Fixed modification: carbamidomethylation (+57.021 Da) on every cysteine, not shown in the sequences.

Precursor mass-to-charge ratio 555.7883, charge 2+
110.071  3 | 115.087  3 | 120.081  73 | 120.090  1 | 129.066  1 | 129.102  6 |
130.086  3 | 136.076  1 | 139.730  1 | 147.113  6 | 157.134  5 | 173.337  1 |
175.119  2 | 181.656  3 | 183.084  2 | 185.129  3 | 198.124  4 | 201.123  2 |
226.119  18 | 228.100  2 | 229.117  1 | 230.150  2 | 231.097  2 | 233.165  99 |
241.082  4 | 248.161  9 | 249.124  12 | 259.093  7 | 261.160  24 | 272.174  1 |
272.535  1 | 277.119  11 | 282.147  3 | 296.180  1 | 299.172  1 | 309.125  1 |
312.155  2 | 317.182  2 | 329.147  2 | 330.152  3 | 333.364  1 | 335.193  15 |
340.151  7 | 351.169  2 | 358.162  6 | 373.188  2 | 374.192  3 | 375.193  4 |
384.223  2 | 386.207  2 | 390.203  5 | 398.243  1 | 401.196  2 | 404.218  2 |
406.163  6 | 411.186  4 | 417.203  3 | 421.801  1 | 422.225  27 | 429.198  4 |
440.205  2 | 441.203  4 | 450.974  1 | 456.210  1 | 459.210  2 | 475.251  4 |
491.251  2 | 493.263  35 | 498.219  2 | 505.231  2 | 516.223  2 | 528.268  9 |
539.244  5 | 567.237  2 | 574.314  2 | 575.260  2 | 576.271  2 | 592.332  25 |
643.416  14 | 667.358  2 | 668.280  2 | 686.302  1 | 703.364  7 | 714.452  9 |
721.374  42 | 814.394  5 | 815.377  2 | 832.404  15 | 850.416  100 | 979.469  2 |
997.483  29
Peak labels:
147.113  y1 +K
248.161  y2 +T
335.193  y3 +S
422.225  y4 +S
493.263  y5 +A
592.332  y6 +V
721.374  y7 +E
850.416  y8 +E
997.483  y9 +F
261.160  b2 +LF
390.203  b3 +E
129.102  y1-H2O
130.086  y1-NH3
230.150  y2-H2O
317.182  y3-H2O
404.218  y4-H2O
475.251  y5-H2O
703.364  y7-H2O
832.404  y8-H2O
417.203  y8-NH3^2
979.469  y9-H2O
233.165  a2
201.123  internal-EV-CO
229.117  internal-EV
231.097  internal-EE-CO
241.082  internal-EE-H2O
249.124  internal-FE-CO
259.093  internal-EE
277.119  internal-FE
340.151  internal-EEV-H2O
358.162  internal-EEV
406.163  internal-FEE
429.198  internal-EEVA
505.231  internal-FEEV
120.081  F immonium
Proposed peptide: LFEEVASSTK
Conf.: near certain, 99%
Calculated monoisotopic mass: 1109.5605 Da | Taxon: Mycobacterium tuberculosis | Neutral mass: 1109.562 Da | Residues whose order the peaks leave open: none

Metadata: Sample source (organism): Mycobacterium tuberculosis H37Rv. The protease here was trypsin. Measured on Orbitrap Eclipse.